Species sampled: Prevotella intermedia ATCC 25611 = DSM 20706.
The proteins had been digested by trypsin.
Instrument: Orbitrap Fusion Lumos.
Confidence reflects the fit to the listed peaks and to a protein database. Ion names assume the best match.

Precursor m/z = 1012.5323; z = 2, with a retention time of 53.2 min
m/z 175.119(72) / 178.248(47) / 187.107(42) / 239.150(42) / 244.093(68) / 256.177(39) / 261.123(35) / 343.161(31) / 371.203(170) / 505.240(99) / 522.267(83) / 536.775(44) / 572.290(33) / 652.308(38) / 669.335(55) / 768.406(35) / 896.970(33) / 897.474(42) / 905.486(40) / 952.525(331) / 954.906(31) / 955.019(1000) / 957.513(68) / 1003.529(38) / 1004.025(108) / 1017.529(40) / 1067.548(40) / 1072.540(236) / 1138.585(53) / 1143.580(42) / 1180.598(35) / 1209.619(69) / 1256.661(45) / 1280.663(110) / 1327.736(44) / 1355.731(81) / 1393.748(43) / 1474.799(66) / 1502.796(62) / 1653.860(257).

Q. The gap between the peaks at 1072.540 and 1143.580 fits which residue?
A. Here the gap is 71.040, a match for alanine (A) with its residue mass of 71.037.

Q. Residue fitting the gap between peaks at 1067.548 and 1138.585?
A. Peak-to-peak difference 71.037; matches alanine (A), residue mass 71.037.

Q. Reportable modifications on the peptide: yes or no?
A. No.

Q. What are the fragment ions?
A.
175.119: y1 +R
522.267: y4 +PSY
669.335: y5 +F
768.406: y6 +V
952.525: y8 +AL
1067.548: y9 +D
1138.585: y10 +A
1209.619: y11 +A
1280.663: y12 +A
1393.748: y13 +L
1653.860: y15 +PY
905.486: y16^2+ +R
955.019: y17^2+ +V
371.203: b3 +DVR
957.513: b9
1072.540: b10 +D
536.775: b10^2+
1143.580: b11 +A
572.290: b11^2+
1256.661: b12 +L
1355.731: b13 +V
1502.796: b14 +F
505.240: y4-NH3
652.308: y5-NH3
896.970: y16-NH3^2+
187.107: a2
1327.736: a13
1474.799: a14
1003.529: p-H2O^2+
1004.025: p-NH3^2+
256.177: internal VR
261.123: internal PY
897.474: y16-NH3^2+ isotope

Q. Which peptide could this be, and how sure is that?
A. DVRPYLAAADALVFPSYR (99%)

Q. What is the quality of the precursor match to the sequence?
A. The calculated m/z equals 1012.5336; accordingly, the error equals -1.3 ppm.

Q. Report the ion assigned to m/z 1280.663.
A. You are looking at y12 at m/z 1280.663, which corresponds to the last 12 residues (AAADALVFPSYR), charge 1+.

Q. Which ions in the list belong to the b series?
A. b3, b9, b10, b11, b12, b13 and b14.